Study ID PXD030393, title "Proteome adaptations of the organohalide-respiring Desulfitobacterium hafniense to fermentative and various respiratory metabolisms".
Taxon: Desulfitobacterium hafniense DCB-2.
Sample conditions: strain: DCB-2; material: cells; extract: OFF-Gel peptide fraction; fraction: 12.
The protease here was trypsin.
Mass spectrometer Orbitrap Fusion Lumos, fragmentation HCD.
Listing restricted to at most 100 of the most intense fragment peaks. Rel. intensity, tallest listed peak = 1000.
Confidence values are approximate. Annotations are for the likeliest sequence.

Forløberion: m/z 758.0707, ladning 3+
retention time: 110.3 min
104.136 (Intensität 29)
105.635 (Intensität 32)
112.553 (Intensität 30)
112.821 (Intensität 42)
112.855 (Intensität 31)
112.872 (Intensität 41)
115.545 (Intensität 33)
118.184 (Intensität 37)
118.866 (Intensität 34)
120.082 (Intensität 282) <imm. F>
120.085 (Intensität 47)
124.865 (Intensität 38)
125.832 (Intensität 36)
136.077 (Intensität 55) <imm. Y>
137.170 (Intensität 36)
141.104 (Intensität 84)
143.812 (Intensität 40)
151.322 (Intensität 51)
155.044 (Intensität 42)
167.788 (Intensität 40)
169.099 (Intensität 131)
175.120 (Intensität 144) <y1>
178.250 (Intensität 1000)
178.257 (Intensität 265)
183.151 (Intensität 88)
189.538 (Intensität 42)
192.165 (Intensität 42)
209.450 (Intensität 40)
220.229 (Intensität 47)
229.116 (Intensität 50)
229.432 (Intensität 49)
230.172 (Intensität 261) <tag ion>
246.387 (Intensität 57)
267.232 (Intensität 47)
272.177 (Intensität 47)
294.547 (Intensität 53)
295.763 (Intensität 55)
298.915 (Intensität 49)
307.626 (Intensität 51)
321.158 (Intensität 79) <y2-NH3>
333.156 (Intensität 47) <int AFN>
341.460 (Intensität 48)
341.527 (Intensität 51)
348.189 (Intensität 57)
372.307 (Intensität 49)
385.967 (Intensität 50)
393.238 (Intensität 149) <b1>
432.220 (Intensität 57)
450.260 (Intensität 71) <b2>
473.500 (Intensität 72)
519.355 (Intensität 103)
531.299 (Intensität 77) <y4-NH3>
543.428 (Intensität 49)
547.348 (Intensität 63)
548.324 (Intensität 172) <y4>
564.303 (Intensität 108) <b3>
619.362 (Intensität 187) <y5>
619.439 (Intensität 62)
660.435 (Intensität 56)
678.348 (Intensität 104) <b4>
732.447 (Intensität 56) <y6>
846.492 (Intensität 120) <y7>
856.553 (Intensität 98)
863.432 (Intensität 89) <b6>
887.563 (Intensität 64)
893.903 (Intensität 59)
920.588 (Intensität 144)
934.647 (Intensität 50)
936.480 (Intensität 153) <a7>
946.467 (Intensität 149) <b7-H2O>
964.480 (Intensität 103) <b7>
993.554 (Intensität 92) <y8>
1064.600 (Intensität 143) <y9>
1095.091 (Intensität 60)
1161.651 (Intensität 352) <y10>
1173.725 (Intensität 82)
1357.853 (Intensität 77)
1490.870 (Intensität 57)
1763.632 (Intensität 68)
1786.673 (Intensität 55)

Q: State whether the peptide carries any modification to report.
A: Yes, the peptide has a TMT 6/10/11-plex tag on the N-terminus.

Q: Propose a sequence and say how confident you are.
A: [TMT6plex]-YGNNQGTFPAFNIAPLYR
Match confidence: almost certain, 99%

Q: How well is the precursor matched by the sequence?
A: Against the calculated m/z of 758.0619, the error is +11.6 ppm.